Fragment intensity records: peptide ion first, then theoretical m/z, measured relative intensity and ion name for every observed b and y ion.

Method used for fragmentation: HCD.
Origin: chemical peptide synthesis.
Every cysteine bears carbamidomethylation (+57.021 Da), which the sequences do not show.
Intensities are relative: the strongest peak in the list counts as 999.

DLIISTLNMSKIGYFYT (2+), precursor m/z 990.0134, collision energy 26
229.12	380	b2
283.13	490	y2
342.20	999	b3
430.20	150	y3
455.29	400	b4
542.32	120	b5
593.26	40	y4
608.83	30	b11++
643.37	80	b6
650.28	70	y5
665.38	30	b12++
693.89	190	b13++
756.45	90	b7
763.37	160	y6
775.42	140	b14++
819.42	70	y14++
848.95	70	b15++
870.49	130	b8
891.46	170	y7
930.48	50	b16++
978.49	330	y8
1001.53	270	b9
1088.57	90	b10
1109.53	150	y9
1216.66	60	b11
1223.58	360	y10
1329.74	220	b12
1336.66	120	y11
1386.77	130	b13
1437.71	60	y12
1524.74	120	y13
1549.83	80	b14

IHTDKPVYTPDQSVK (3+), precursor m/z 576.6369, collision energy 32
147.11	150	y1
246.18	50	y2
251.15	759	b2
333.21	50	y3
337.18	250	y6++
346.69	80	b6++
352.20	70	b3
387.70	60	y7++
396.22	70	b7++
461.27	140	y4
467.22	80	b4
567.30	80	y10++
576.30	170	y5
595.32	70	b5
631.34	60	y11++
673.35	999	y6
698.35	130	b12++
739.38	210	y13++
774.40	390	y7
791.44	40	b7
807.91	40	y14++
937.46	390	y8
1036.53	60	y9
1133.58	300	y10

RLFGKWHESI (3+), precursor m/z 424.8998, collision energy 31
110.07	430	H immonium
132.10	400	y1
219.13	230	y2
270.19	300	b2
394.73	20	b6++
417.26	180	b3
463.26	999	b7++
474.28	360	b4
485.24	50	y4
527.78	280	b8++
571.30	280	b9++
602.38	170	b5
671.31	80	y5
788.46	80	b6

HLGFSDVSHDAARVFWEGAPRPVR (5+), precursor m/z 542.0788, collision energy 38
175.12	569	y1
186.12	50	y3++
251.15	999	b2
274.19	50	y2
308.17	170	b3
312.70	80	y5++
371.24	240	y3
376.73	889	y7++
441.25	130	y8++
455.24	120	b4
514.29	100	y13+++
534.29	140	y9++
537.97	609	y14+++
548.25	40	b10++
576.31	719	y15+++
607.83	280	y10++
622.00	480	y16+++
624.39	60	y5
651.01	769	y17+++
657.30	589	b6
671.32	50	b18+++
684.03	300	y18+++
722.37	140	y19+++
735.41	150	y12++
751.38	450	y20+++
756.37	120	b7
800.40	40	y21+++
806.45	120	y14++
819.41	110	y22+++
820.40	50	b15++
843.40	80	b8
863.96	50	y15++
881.50	60	y8
932.49	60	y16++

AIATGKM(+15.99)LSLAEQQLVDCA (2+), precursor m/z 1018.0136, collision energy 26
185.13	140	b2
250.09	649	y2
256.17	100	b3
357.21	90	b4
365.11	679	y3
414.23	30	b5
464.18	350	y4
537.30	50	b11++
542.33	70	b6
577.27	350	y5
601.83	100	b12++
665.86	190	b13++
689.37	130	b7
705.32	270	y6
729.88	929	b14++
786.43	999	b15++
802.45	380	b8
833.38	220	y7
835.96	240	b16++
839.91	30	y15++
889.48	280	b9
890.43	170	y16++
893.47	150	b17++
925.95	120	y17++
962.42	160	y8
973.49	70	b18++
1002.57	470	b10
1033.46	210	y9
1073.60	410	b11
1146.55	110	y10
1202.64	340	b12
1233.58	100	y11
1330.70	210	b13
1458.76	230	b14
1571.85	160	b15
1678.81	30	y15
1785.94	70	b17

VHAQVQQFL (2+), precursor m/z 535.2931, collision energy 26
132.10	140	y1
237.13	50	b2
279.17	410	y2
308.17	40	b3
332.18	270	b6++
396.21	350	b7++
407.23	50	y3
436.23	160	b4
469.75	140	b8++
535.29	410	y4
663.36	440	b6
791.42	999	b7
938.48	190	b8

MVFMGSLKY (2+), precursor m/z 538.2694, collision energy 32
182.08	130	y1
231.12	749	b2
310.18	500	y2
378.18	210	b3
423.26	90	y3
510.29	70	y4
567.31	480	y5
698.35	370	y6
845.42	999	y7
944.49	170	y8

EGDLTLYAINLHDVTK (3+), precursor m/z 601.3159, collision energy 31
147.11	200	y1
187.07	40	b2
248.16	220	y2
300.16	20	y5++
302.10	230	b3
347.23	150	y3
413.72	170	y7++
462.26	250	y4
470.27	290	y8++
505.79	599	y9++
516.23	30	b5
587.32	999	y10++
599.31	509	y5
629.31	30	b6
643.86	400	y11++
694.38	340	y12++
712.40	310	y6
750.92	40	y13++
792.38	20	b7
808.44	50	y14++
826.44	819	y7
828.42	100	b15++
939.53	549	y8
1010.56	629	y9
1173.63	370	y10
1286.71	30	y11

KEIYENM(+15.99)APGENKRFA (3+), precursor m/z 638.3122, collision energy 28
258.14	100	b2
318.18	33	y5++
371.23	189	b3
389.19	100	b6++
393.22	67	y3
459.74	744	y8++
462.71	477	b7++
495.26	144	y9++
498.23	78	b8++
521.32	44	y4
534.29	67	b4
568.78	33	y10++
625.80	189	y11++
635.36	122	y5
663.33	78	b5
690.32	166	y12++
764.40	22	y6
771.85	488	y13++
777.38	255	b6
821.43	122	y7
828.40	821	y14++
892.92	721	y15++
918.48	999	y8
924.41	133	b7
989.52	144	y9
995.45	155	b8

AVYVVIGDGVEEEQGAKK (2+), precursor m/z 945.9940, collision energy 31
147.11	40	y1
171.11	70	b2
275.21	30	y2
334.18	759	b3
403.27	70	y4
433.24	799	b4
531.32	100	y5
532.31	360	b5
623.80	60	y12++
645.40	50	b6
660.37	90	y6
680.34	120	y13++
729.88	130	y14++
779.41	70	y15++
789.41	80	y7
860.94	70	y16++
918.45	130	y8
1017.52	60	y9
1074.54	370	y10
1189.57	170	y11
1246.59	999	y12
1359.68	749	y13
1458.74	410	y14
1557.81	100	y15
1720.88	30	y16

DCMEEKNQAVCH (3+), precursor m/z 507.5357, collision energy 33
156.08	999	y1
276.06	599	b2
316.11	509	y2
407.11	40	b3
415.18	230	y3
428.71	100	y7++
454.17	20	b7++
486.21	230	y4
493.23	140	y8++
536.15	20	b4
557.75	200	y9++
614.27	100	y5
623.27	430	y10++
728.31	160	y6
793.29	10	b6
856.41	50	y7
907.33	20	b7
985.45	50	y8

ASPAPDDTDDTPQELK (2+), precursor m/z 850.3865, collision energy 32
147.11	60	y1
159.08	30	b2
256.13	170	b3
260.20	90	y2
327.17	130	b4
389.24	40	y3
517.30	10	y4
614.35	340	y5
687.31	999	y12++
715.40	220	y6
722.83	120	y13++
771.35	230	y14++
814.87	30	y15++
830.43	110	y7
945.45	100	y8
985.37	20	b10
1046.50	120	y9
1161.53	120	y10
1276.55	130	y11
1373.61	539	y12
1444.64	60	y13
1541.70	20	y14

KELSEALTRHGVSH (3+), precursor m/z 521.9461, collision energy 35
156.08	999	y1
243.11	440	y2
258.14	60	b2
342.18	40	y3
371.23	70	b3
397.21	20	y7++
399.20	110	y4
453.75	40	y8++
489.27	160	y9++
514.79	30	b9++
536.26	100	y5
553.79	90	y10++
583.32	30	b10++
587.30	20	b5
597.30	420	y11++
611.83	100	b11++
653.85	679	y12++
658.34	40	b6
661.36	130	b12++
692.36	60	y6
704.88	130	b13++
718.37	549	y13++
771.42	40	b7
793.41	140	y7
906.49	90	y8
977.53	100	y9
1106.57	30	y10
1165.63	20	b10
1193.60	130	y11